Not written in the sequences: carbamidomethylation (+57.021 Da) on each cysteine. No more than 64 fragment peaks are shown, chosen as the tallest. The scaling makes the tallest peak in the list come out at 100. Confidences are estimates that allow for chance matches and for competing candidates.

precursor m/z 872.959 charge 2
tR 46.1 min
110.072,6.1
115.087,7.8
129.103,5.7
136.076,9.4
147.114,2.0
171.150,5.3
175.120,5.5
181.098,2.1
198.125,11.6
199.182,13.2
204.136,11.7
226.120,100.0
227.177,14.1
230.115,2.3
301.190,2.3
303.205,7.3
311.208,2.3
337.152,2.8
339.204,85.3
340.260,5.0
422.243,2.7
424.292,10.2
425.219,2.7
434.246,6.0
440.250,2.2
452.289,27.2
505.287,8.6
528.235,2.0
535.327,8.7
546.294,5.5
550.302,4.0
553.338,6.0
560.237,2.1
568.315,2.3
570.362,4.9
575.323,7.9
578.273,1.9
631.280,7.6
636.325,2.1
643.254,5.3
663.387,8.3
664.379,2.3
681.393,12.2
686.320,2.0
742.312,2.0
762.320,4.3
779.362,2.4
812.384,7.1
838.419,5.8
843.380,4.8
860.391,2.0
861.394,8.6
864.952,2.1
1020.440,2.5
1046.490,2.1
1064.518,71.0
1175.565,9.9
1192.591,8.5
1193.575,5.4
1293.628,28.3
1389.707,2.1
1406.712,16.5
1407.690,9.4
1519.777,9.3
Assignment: PQIITQPETTMAMVGK
Assignment confidence: 99%
Modified residues: none | Molecular formula: C75H129N19O24S2 | Share of listed intensity explained: 73% | Protein match: Leucine-rich repeats and immunoglobulin-like domains protein 1 (LRIG1, Q96JA1) | Position in protein: 495-510 | Protein's organism: Homo sapiens | Residues the ladder does not order: P1-Q2, P7-E8
Peak assignments: y1-H2O = 129.103, y1 = 147.114, a2 = 198.125, internal II-CO = 199.182, y2 = 204.136, b2 = 226.120, internal II = 227.177, internal TQ = 230.115, y3 = 303.205, a3 = 311.208, b3 = 339.204, a4 = 424.292, y4 = 434.246, internal ITQP = 440.250, b4 = 452.289, y5 = 505.287, b5-H2O = 535.327, b5 = 553.338, internal PETTMA = 631.280, y6 = 636.325, b6-H2O = 663.387, b6 = 681.393, y8 = 838.419, y10 = 1064.518, y12 = 1293.628, y13 = 1406.712

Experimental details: This one is from Homo sapiens. The peptides result from digestion with trypsin. Ion dissociation was performed by HCD.